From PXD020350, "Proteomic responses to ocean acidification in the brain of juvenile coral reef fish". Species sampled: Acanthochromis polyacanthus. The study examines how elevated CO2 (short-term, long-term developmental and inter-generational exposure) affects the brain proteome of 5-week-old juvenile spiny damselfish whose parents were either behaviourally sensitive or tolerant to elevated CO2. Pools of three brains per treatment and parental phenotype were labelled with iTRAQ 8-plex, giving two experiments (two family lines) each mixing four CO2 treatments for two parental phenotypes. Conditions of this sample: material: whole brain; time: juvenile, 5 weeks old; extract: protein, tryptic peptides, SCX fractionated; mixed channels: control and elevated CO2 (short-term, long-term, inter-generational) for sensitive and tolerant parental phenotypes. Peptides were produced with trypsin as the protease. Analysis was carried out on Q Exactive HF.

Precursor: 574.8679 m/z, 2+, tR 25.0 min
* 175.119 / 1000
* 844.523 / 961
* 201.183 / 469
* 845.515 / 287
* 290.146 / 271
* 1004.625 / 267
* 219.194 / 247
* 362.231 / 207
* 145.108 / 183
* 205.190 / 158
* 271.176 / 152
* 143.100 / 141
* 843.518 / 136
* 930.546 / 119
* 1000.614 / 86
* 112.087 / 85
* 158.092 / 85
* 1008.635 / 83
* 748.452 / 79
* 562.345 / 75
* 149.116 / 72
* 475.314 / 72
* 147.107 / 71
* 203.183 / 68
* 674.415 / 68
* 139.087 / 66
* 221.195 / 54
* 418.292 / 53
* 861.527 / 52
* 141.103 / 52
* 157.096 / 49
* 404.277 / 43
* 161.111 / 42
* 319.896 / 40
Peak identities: 175.119 (y1), 674.415 (y6), 362.231 (b1), 475.314 (b2), 562.345 (b3), 748.452 (b5), 861.527 (b6), 158.092 (y1-NH3), 271.176 (y2-NH3), 843.518 (b6-H2O), 112.087 (imm(R-NH3))
Potential peptides:
1. (itraq8)-GLSVSILR (prob. 99%)
Modified residues: an iTRAQ 8-plex tag on the N-terminus | Formula: C44[13C]7H93N14[15N]O14 | Mass error: -1.7 ppm | Explained intensity: 34% | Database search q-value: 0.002 | Protein match: ATPase H+ transporting accessory protein 1a (A0A3Q1G0J0) | Protein positions: 251-258 | Organism: Acanthochromis polyacanthus | Stretches of unproven order: V4-S5